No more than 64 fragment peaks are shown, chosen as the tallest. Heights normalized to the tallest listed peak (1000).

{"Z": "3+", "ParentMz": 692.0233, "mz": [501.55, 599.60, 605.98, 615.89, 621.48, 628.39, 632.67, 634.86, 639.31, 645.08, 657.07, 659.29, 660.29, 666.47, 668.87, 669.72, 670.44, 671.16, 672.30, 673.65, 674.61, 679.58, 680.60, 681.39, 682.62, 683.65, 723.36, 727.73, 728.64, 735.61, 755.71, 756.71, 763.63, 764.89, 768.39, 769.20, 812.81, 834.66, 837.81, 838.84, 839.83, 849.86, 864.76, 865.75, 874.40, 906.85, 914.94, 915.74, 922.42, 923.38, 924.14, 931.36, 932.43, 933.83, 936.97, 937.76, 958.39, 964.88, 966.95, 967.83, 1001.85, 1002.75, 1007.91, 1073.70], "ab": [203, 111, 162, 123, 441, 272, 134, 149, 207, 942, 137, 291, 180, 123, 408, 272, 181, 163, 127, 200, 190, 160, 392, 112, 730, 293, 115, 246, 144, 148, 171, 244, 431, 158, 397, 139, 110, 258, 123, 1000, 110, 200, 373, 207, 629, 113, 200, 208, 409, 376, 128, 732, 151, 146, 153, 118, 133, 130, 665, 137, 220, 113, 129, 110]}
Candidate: AAANAFQHYVHETLAFGVK
Estimated confidence: 99%
Calculated mass: 2073.0432 Da
Error: +2.3 ppm
Explained intensity: 32%
Backbone bonds with an ion: 11 of 18
Fragment matches: y9++ = 501.55; b11++ = 605.98; y11++ = 632.67; y17+++ = 645.08; b12++ = 670.44; y7+ = 735.61; y13++ = 764.89; b15++ = 812.81; y14++ = 838.84; y15++ = 874.40; b17++ = 914.94; y16++ = 931.36; y17++ = 966.95

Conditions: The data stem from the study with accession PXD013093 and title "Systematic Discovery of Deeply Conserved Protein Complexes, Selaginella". The sample originates from Selaginella moellendorffii. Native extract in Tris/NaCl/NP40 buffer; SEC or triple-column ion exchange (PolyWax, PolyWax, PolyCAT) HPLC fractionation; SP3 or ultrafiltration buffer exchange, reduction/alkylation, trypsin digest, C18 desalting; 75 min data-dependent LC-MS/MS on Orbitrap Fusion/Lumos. The sample: run type: fraction series; material: green tissue; extract: native protein extract, size exclusion chromatography; fraction: SEC fraction 26. For digestion, trypsin was used. MS/MS acquired on Orbitrap Fusion Lumos. Fragments were measured at unit resolution, so match them within 0.5 m/z.